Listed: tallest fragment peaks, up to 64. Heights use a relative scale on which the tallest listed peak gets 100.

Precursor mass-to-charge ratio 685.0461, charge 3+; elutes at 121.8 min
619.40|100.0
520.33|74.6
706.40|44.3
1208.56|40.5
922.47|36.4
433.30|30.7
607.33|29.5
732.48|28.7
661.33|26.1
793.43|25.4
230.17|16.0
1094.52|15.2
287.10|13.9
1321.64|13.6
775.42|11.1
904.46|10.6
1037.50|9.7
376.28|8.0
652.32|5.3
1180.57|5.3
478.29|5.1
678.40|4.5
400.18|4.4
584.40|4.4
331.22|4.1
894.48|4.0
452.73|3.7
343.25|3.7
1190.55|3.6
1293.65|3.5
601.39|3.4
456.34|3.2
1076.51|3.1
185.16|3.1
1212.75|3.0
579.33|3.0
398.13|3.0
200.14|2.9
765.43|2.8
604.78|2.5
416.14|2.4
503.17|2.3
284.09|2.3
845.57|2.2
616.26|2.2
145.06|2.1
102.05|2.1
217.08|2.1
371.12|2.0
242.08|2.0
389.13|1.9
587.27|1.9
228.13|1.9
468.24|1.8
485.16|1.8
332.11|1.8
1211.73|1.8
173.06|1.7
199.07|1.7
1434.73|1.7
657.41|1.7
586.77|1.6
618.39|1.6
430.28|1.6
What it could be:
1. [TMT6plex]-TFEVSEN[Deamidated]GNLIVSGK[TMT6plex]	confident, 99%
Monoisotopic mass: 2052.1145 Da; Precursor error: +1.0 ppm; Backbone bonds with an ion: 14 of 14; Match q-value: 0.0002; Source protein: Fatty acid synthase (FASN, A0ABI7YDG3); Species: Felis catus; Stretches of unproven order: none
Matched peaks:
619.40 y4
520.33 y3
706.40 b4
1208.56 b9
922.47 b6
433.30 y2
607.33 b3
732.48 y5
793.43 b5
230.17 cleaved tag
1094.52 b8
287.10 int N[Deamidated]GN
1321.64 b10
775.42 b5-H2O
904.46 b6-H2O
1037.50 b7
376.28 y1
1180.57 a9
478.29 b2
678.40 a4
400.18 int N[Deamidated]GNL
331.22 b1
894.48 a6
1190.55 b9-H2O
1293.65 a10
601.39 y4-H2O
1076.51 b8-H2O
579.33 a3
200.14 int NL-CO
765.43 a5
416.14 int EN[Deamidated]GN
845.57 y6
145.06 int SG
102.05 imm(E)
217.08 int SE
389.13 int SEN[Deamidated]G
228.13 int NL
332.11 int SEN[Deamidated]
173.06 int N[Deamidated]G
199.07 int SE-H2O
1434.73 b11

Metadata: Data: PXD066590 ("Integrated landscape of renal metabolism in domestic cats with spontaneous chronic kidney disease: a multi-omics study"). The sample was sourced from Felis catus. Conditions of this sample: material: kidney medulla. The peptides come from proteins digested with trypsin. Acquisition was done on Orbitrap Fusion Lumos.